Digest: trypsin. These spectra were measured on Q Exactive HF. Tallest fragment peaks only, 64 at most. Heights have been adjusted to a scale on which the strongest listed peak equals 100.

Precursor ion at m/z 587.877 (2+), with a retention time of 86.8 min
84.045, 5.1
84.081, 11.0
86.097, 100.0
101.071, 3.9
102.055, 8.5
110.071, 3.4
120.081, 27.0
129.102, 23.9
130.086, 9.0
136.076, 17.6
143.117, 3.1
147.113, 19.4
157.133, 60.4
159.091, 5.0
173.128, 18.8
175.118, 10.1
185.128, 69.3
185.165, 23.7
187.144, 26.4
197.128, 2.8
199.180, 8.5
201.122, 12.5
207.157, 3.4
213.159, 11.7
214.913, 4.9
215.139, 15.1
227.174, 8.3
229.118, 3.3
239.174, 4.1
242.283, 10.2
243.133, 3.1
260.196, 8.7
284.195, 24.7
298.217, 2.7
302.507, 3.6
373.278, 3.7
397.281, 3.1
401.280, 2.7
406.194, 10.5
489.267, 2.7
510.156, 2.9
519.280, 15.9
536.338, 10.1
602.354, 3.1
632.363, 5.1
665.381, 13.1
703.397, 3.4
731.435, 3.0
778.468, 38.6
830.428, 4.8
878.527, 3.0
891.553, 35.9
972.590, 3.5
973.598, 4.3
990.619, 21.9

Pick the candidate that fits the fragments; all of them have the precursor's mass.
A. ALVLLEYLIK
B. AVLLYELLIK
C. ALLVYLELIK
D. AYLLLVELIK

Answer: A

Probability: 0.99
Assigned peaks: 86.097 = imm L/I, 185.128 = b2, 157.133 = a2, 778.468 = y6, 891.553 = y7, 284.195 = b3, 129.102 = y1-H2O, 185.165 = internal LV-CO, 990.619 = y8, 147.113 = y1, 136.076 = imm Y, 519.280 = internal LLEY, 215.139 = internal LE-CO, 665.381 = y5, 213.159 = internal LV, 84.081 = imm K-NH3, 406.194 = internal LEY, 536.338 = y4, 130.086 = y1-NH3, 260.196 = y2, 199.180 = internal LL-CO, 102.055 = imm E, 227.174 = internal LL, 84.045 = imm E-H2O, 973.598 = y8-NH3, 373.278 = y3, 243.133 = internal LE, 397.281 = b4